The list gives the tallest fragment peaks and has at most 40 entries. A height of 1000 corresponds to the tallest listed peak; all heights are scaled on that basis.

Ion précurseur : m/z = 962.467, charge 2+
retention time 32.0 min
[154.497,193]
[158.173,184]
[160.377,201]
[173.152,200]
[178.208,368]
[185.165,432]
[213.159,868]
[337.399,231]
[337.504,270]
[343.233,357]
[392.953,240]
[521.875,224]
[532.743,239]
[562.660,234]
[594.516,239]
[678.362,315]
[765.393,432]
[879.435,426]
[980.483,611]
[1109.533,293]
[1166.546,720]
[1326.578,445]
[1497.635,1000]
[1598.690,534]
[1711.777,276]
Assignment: VLLTGNC[+57.0215]GETNSGTMTLR (high)
Formula: C77H134N24O29S2
Explained intensity: 67%
Source protein: RemA (remA, A5FLS4)
Ion assignments:
678.362 y6
765.393 y7
879.435 y8
980.483 y9
1109.533 y10
1166.546 y11
1326.578 y12
1497.635 y14
1598.690 y15
1711.777 y16
213.159 b2
185.165 a2

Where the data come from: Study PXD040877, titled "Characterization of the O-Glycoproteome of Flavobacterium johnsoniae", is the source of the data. The sample derives from Flavobacterium johnsoniae UW101. Protein cleavage by trypsin. The mass spectrometer was Orbitrap Fusion Lumos.